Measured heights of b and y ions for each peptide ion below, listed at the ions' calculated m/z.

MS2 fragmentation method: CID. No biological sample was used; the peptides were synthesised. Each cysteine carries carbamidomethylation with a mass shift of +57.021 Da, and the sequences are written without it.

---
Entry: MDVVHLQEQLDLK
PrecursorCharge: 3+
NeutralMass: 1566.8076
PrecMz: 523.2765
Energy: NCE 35
x: [147.113, 188.116, 247.075, 260.197, 346.143, 348.181, 373.208, 375.224, 412.210, 445.212, 476.731, 488.308, 493.779, 540.761, 562.309, 582.270, 597.303, 611.843, 616.366, 654.816, 661.377, 695.354, 711.358, 718.891, 745.409, 823.413, 873.468, 952.456, 986.552, 1123.611, 1308.625]
y: [1, 1, 7, 11, 3, 2, 1, 2, 3, 3, 5, 5, 5, 5, 7, 3, 3, 20, 6, 17, 46, 1, 4, 100, 3, 2, 1, 1, 1, 1, 1]
annotation: ["y1", "y3^2", "b2", "y2", "b3", "b6^2", "y6^2", "y3", "b7^2", "b4", "b8^2", "y4", "y8^2", "b9^2", "y9^2", "b5", "b10^2", "y10^2", "y5", "b11^2", "y11^2", "b6", "b12^2", "y12^2", "y6", "b7", "y7", "b8", "y8", "y9", "b11"]

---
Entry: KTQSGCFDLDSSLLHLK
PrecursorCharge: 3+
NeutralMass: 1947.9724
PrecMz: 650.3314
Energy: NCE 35
x: [199.132, 223.124, 230.150, 260.197, 312.216, 331.650, 355.732, 358.208, 397.256, 399.248, 405.184, 445.241, 456.761, 462.698, 502.262, 510.340, 513.303, 519.240, 570.817, 576.753, 620.269, 623.424, 644.351, 662.293, 710.456, 720.327, 724.366, 752.877, 796.393, 797.488, 809.361, 845.399, 860.422, 901.941, 910.946, 912.515, 924.388, 1025.599, 1037.472, 1140.626, 1152.499, 1239.531, 1287.694, 1326.563, 1439.647, 1447.725, 1504.746, 1552.731, 1591.778]
y: [1, 2, 4, 8, 2, 2, 7, 6, 24, 19, 7, 7, 13, 9, 6, 45, 26, 12, 11, 14, 15, 38, 11, 15, 37, 5, 2, 10, 20, 70, 17, 46, 16, 42, 86, 100, 58, 13, 12, 8, 12, 1, 2, 2, 1, 1, 1, 2, 1]
annotation: ["y3^2", "b4^2", "b2", "y2", "y5^2", "b6^2", "y6^2", "b3", "y3", "y7^2", "b7^2", "b4", "y8^2", "b8^2", "b5", "y4", "y9^2", "b9^2", "y10^2", "b10^2", "b11^2", "y5", "y11^2", "b6", "y6", "b13^2", "y12^2", "y13^2", "y14^2", "y7", "b7", "b15^2", "y15^2", "b16^2", "y16^2", "y8", "b8", "y9", "b9", "y10", "b10", "b11", "y11", "b12", "b13", "y12", "y13", "b14", "y14"]

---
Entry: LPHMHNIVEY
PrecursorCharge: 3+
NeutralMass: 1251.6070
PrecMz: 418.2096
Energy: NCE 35
x: [182.081, 211.144, 240.125, 308.655, 311.124, 348.203, 365.676, 387.693, 410.192, 422.218, 453.213, 471.753, 479.243, 521.742, 523.276, 536.274, 570.269, 616.302, 637.319, 730.345, 843.429]
y: [16, 1, 1, 1, 1, 1, 1, 1, 3, 1, 1, 17, 1, 1, 1, 100, 1, 1, 1, 1, 1]
annotation: ["y1", "b2", "b4^2", "b5^2", "y2", "b3", "b6^2", "y6^2", "y3", "b7^2", "y7^2", "b8^2", "b4", "y8^2", "y4", "b9^2", "y9^2", "b5", "y5", "b6", "b7"]

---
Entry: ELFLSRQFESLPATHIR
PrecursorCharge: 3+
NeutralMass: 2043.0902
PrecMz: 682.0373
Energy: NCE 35
x: [213.135, 243.134, 263.658, 288.203, 299.177, 347.703, 390.202, 404.245, 425.262, 447.761, 503.286, 511.277, 512.283, 526.310, 575.798, 585.817, 590.318, 597.347, 619.314, 649.846, 694.399, 724.383, 727.897, 746.420, 771.413, 807.484, 810.425, 827.955, 874.478, 878.954, 894.516, 901.489, 935.497, 1021.547, 1023.558, 1150.589, 1170.627, 1237.621, 1298.685, 1350.705, 1518.795]
y: [1, 2, 1, 1, 1, 28, 2, 2, 4, 2, 2, 3, 2, 7, 6, 2, 3, 8, 15, 4, 100, 1, 2, 2, 14, 2, 1, 8, 2, 2, 8, 18, 3, 2, 3, 2, 1, 4, 1, 8, 1]
annotation: ["y3^2", "b2", "y4^2", "y2", "y5^2", "y6^2", "b3", "y7^2", "y3", "y8^2", "b4", "b8^2", "y9^2", "y4", "b9^2", "y10^2", "b5", "y5", "b10^2", "y11^2", "y6", "b12^2", "y12^2", "b6", "y13^2", "y7", "b14^2", "y14^2", "b7", "b15^2", "y8", "y15^2", "b16^2", "b8", "y9", "b9", "y10", "b10", "y11", "b11", "b13"]

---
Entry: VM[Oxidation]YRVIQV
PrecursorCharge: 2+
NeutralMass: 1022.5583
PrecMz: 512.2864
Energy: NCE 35
x: [246.145, 247.111, 333.176, 359.229, 389.235, 389.718, 410.174, 453.747, 458.297, 462.752, 566.276, 614.398, 665.344, 777.462, 778.428, 906.487, 924.497]
y: [8, 4, 1, 4, 1, 7, 2, 100, 5, 13, 2, 2, 4, 12, 28, 6, 2]
annotation: ["y2", "b2", "b5^2", "y3", "y6^2", "b6^2", "b3", "b7^2", "y4", "y7^2", "b4", "y5", "b5", "y6", "b6", "b7", "y7"]

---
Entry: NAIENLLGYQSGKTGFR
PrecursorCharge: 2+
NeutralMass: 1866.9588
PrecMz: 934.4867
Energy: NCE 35
x: [299.171, 322.187, 379.209, 428.214, 440.735, 480.257, 522.267, 542.257, 550.778, 607.320, 608.352, 655.341, 663.862, 665.373, 694.862, 720.883, 745.386, 752.405, 768.425, 785.405, 825.446, 841.947, 847.431, 877.465, 880.464, 988.510, 1043.527, 1100.548, 1116.568, 1203.600, 1213.632, 1260.622, 1326.716, 1388.717, 1440.759, 1489.765, 1546.786, 1569.802, 1682.886, 1693.854]
y: [2, 1, 4, 2, 1, 9, 1, 3, 1, 2, 3, 12, 2, 9, 1, 11, 1, 23, 6, 12, 2, 16, 2, 5, 27, 4, 22, 100, 3, 2, 56, 1, 12, 2, 12, 3, 1, 14, 1, 3]
annotation: ["b3", "y2", "y3", "b4", "y8^2", "y4", "y9^2", "b5", "y10^2", "y11^2", "y5", "b6", "y12^2", "y6", "b13^2", "y13^2", "b14^2", "y7", "b7", "y14^2", "b8", "y15^2", "b16^2", "y16^2", "y8", "b9", "y9", "y10", "b10", "b11", "y11", "b12", "y12", "b13", "y13", "b14", "b15", "y14", "y15", "b16"]

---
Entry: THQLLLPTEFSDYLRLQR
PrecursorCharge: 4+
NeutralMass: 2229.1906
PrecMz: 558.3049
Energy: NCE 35
x: [175.119, 184.090, 191.459, 229.154, 239.114, 283.508, 286.685, 297.174, 303.178, 343.227, 353.716, 367.172, 402.242, 416.262, 424.759, 442.898, 452.766, 476.581, 480.257, 482.272, 508.932, 517.287, 525.788, 546.626, 572.363, 584.321, 590.822, 593.341, 599.322, 605.653, 622.016, 634.338, 643.347, 663.844, 685.447, 706.425, 710.388, 714.367, 762.894, 773.383, 819.436, 829.925, 848.510, 904.525, 932.520, 963.537, 964.517, 996.549, 1028.547, 1033.568, 1180.636]
y: [1, 1, 1, 1, 3, 2, 1, 3, 1, 1, 19, 1, 3, 1, 6, 1, 2, 1, 6, 1, 100, 5, 6, 10, 1, 1, 2, 24, 12, 1, 1, 1, 1, 5, 1, 56, 1, 5, 49, 1, 3, 1, 1, 1, 1, 1, 1, 1, 1, 1, 1]
annotation: ["y1", "b3^2", "y4^3", "y5^3", "b2", "y6^3", "y4^2", "b5^2", "y2", "y5^2", "b6^2", "b3", "b7^2", "y3", "y6^2", "y10^3", "b8^2", "y11^3", "b4", "y7^2", "y12^3", "b9^2", "y8^2", "y13^3", "y4", "y14^3", "b10^2", "b5", "y9^2", "b15^3", "y15^3", "b11^2", "b16^3", "y10^2", "y5", "b6", "y17^3", "y11^2", "y12^2", "b13^2", "y13^2", "b14^2", "y6", "b8", "y15^2", "y7", "b16^2", "y16^2", "b17^2", "b9", "b10"]

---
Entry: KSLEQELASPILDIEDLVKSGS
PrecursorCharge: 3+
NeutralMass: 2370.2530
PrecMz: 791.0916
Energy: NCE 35
x: [239.137, 250.103, 329.218, 353.193, 358.185, 378.198, 450.245, 458.261, 474.256, 477.267, 542.288, 586.320, 588.311, 590.351, 598.830, 655.372, 693.380, 705.378, 712.885, 715.362, 736.896, 769.427, 772.414, 828.446, 833.949, 834.420, 891.462, 893.478, 899.483, 948.004, 957.507, 986.515, 997.538, 1061.586, 1062.531, 1078.570, 1083.568, 1105.102, 1133.612, 1175.615, 1196.652, 1288.699, 1309.736, 1385.752, 1424.763, 1537.847, 1543.821, 1895.001]
y: [1, 3, 1, 1, 1, 16, 2, 2, 2, 5, 5, 3, 2, 3, 9, 21, 6, 10, 18, 7, 8, 25, 99, 6, 8, 12, 6, 1, 10, 30, 1, 14, 100, 80, 18, 1, 3, 17, 19, 1, 4, 1, 2, 1, 2, 1, 1, 1]
annotation: ["y5^2", "y3", "b3", "y7^2", "b6^2", "y4", "b8^2", "b4", "y9^2", "y5", "b10^2", "b5", "y11^2", "y6", "b11^2", "b12^2", "y13^2", "y7", "b13^2", "b6", "y14^2", "b14^2", "y15^2", "b7", "b15^2", "y8", "b16^2", "y17^2", "b8", "b17^2", "y18^2", "b9", "b18^2", "b19^2", "y10", "y20^2", "b10", "b20^2", "b21^2", "y11", "b11", "y12", "b12", "y13", "b13", "b14", "y15", "b17"]

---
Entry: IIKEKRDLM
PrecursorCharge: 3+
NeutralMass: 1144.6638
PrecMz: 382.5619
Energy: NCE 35
x: [150.058, 227.175, 263.142, 267.639, 306.708, 331.686, 355.270, 378.169, 384.758, 396.208, 442.272, 460.255, 484.313, 498.814, 516.797, 534.270, 612.408, 662.365, 791.408, 883.536, 919.503]
y: [3, 5, 3, 1, 1, 7, 4, 1, 1, 2, 7, 100, 3, 13, 48, 1, 1, 1, 2, 1, 1]
annotation: ["y1", "b2", "y2", "y4^2", "b5^2", "y5^2", "b3", "y3", "b6^2", "y6^2", "b7^2", "y7^2", "b4", "b8^2", "y8^2", "y4", "b5", "y5", "y6", "b7", "y7"]

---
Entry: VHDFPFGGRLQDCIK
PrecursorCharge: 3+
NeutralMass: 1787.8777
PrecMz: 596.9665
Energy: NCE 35
x: [210.617, 237.135, 250.119, 260.197, 268.131, 298.645, 332.160, 352.162, 372.179, 388.702, 420.228, 429.201, 495.263, 499.230, 507.251, 523.774, 535.254, 645.835, 663.313, 685.336, 719.369, 765.351, 776.882, 800.373, 821.893, 845.412, 857.394, 932.498, 989.520, 1013.495, 1046.541, 1193.609, 1290.662]
y: [1, 12, 1, 1, 1, 1, 1, 6, 1, 1, 6, 1, 1, 3, 1, 1, 1, 20, 1, 7, 35, 3, 100, 1, 3, 2, 1, 1, 1, 1, 1, 1, 1]
annotation: ["y3^2", "b2", "b4^2", "y2", "y4^2", "b5^2", "y5^2", "b3", "b6^2", "y6^2", "y3", "b8^2", "y8^2", "b4", "b9^2", "y9^2", "y4", "y11^2", "y5", "b12^2", "y12^2", "b13^2", "y13^2", "b7", "b14^2", "y14^2", "b8", "y7", "y8", "b9", "y9", "y10", "y11"]